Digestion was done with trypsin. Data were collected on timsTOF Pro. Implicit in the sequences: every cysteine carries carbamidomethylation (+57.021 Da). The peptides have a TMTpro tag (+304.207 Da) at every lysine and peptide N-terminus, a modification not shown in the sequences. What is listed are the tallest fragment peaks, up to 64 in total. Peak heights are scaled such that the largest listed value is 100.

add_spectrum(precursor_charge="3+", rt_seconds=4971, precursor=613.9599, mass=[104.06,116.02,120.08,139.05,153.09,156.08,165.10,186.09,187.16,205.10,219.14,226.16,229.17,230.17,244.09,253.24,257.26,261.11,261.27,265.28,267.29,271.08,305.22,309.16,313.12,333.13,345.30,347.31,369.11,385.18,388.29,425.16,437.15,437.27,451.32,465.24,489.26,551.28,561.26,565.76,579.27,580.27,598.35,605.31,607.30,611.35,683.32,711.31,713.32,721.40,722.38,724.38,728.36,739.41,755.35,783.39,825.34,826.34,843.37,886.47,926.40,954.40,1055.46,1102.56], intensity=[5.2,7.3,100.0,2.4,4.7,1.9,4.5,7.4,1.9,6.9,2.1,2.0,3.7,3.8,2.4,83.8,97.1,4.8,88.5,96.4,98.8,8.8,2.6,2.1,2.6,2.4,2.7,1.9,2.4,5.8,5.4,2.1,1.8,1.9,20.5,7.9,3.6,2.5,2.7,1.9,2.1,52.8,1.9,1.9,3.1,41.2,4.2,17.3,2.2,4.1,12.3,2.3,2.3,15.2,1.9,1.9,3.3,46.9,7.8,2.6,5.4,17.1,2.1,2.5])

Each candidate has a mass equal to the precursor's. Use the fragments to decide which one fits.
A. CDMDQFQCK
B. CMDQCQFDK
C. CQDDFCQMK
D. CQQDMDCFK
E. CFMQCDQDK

Candidate A. Matched fragment ions of the b and y series: 9 for A, 3 for B, 2 for C, 2 for D and 2 for E.

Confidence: very strong, 99%
Ion assignments:
* 120.08 = imm F
* 305.22 = whole tag
* 451.32 = y1
* 465.24 = b1
* 580.27 = b2
* 611.35 = y2
* 683.32 = a3
* 711.31 = b3
* 721.40 = y3-H2O
* 722.38 = y3-NH3
* 739.41 = y3
* 826.34 = b4
* 886.47 = y4
* 954.40 = b5